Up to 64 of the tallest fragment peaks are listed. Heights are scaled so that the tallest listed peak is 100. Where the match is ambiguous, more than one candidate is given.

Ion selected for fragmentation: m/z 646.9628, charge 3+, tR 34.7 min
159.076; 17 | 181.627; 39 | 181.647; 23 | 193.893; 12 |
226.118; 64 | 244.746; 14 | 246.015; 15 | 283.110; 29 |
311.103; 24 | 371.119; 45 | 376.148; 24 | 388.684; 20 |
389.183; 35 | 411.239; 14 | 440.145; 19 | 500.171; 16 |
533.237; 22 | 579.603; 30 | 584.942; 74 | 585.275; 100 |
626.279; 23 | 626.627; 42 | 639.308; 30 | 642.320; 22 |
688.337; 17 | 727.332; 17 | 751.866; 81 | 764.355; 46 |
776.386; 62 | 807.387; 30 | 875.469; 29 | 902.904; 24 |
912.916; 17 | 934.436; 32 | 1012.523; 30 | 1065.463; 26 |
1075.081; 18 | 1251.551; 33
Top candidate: GEPQYLWMSAHGGGSAYK
Probability: 90%
Calculated mass: 1937.8730 Da
Share of listed intensity explained: 39%
Bonds covered: 7 of 17
Precursor neutral mass: 1937.867 Da
Stretches of unproven order: G1-E2, P3-Q4, Y5-L6, S9-A10, G12-K18
Assigned peaks: 639.308 is y7; 388.684 is y8++; 934.436 is y10; 1065.463 is y11; 533.237 is y11++; 1251.551 is y12; 626.279 is y12++; 764.355 is y14++; 584.942 is y16+++; 688.337 is b6; 159.076 is a2; 389.183 is internal PQY; 585.275 is y16+++ isotope

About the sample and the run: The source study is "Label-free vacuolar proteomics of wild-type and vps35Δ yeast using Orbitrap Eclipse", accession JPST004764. This one is from Saccharomyces cerevisiae. Sample conditions: strain: BY4741; material: isolated vacuoles; genotype: vps35 deletion; time: stationary phase. enzyme=trypsin. Fragmentation by HCD; spectra measured on Orbitrap Eclipse.